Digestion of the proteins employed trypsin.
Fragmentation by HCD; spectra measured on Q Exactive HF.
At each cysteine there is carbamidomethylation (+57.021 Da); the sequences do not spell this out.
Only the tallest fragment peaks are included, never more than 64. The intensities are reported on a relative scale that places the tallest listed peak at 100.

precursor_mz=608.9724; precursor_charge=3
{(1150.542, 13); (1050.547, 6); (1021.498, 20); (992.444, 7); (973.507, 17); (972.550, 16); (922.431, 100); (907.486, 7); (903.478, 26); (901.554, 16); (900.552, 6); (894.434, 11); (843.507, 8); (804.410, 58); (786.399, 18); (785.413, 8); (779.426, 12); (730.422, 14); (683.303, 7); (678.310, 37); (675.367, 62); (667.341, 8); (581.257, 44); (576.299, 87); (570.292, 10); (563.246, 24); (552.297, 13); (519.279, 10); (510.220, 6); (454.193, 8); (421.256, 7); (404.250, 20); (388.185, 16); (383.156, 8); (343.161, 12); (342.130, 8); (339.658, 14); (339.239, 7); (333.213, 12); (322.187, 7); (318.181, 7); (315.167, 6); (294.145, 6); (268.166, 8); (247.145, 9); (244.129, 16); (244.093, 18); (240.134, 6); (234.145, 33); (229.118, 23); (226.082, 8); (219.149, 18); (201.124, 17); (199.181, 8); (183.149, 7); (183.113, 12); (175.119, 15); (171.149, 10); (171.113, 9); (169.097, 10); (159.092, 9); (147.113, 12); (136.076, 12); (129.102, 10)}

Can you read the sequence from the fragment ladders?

The precursor's neutral mass is 1823.895 Da, given m/z 608.9724 and charge 3+.

The y ladder begins at 19.018 (water plus a proton) and is read from the C-terminus:
y1 147.113: +128.095 = K
y2 234.145: +87.032 = S
y3 333.213: +99.068 = V
y4 404.250: +71.037 = A
y5 519.279: +115.029 = D
y6 576.299: +57.020 = G
y7 675.367: +99.068 = V
y8 804.410: +129.043 = E
y9 903.478: +99.068 = V
y10 1050.547: +147.069 = F
How far from the last y ion to MH+? 774.36 = an unread stretch

Start at 1.007 (a proton) and follow the b series from the N-terminus:
b2 169.097: +168.090 = possibly A + P
b3 240.134: +71.037 = A
b ion 581.257: +341.123 = an unread stretch
b ion 678.310: +97.053 = P
b ion 922.431: +244.121 = possibly F + P, or L/I + M
b ion 1021.498: +99.067 = V
b ion 1150.542: +129.044 = E

From b 678.310, y 1050.547 and the neutral mass: 97.05 = P

These singly charged ions give only part of the sequence: <gap 168.090>A<gap 341.123>PPFVEVGDAVSK.

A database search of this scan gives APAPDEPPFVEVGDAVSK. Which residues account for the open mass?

AP accounts for the 168.090 gap (calc. 168.090).
PDE accounts for the 341.123 gap (calc. 341.122).
The whole peptide comes to 1823.894 Da, against 1823.895 measured.

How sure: secure
Peak identities:
129.102  y1-H2O
147.113  y1
169.097  b2
171.113  AV internal
201.124  VE-CO internal
219.149  FV-CO internal
229.118  VE internal
234.145  y2
240.134  b3
244.093  GDA internal
247.145  FV internal
333.213  y3
342.130  PDE internal
343.161  VGDA internal
404.250  y4
510.220  PAPDE internal
519.279  y5
563.246  b6-H2O
570.292  PPFVE internal
576.299  y6
581.257  b6
675.367  y7
678.310  b7
683.303  PDEPPF internal
786.399  y8-H2O
804.410  y8
894.434  a9
903.478  y9
922.431  b9
1021.498  b10
1050.547  y10
1150.542  b11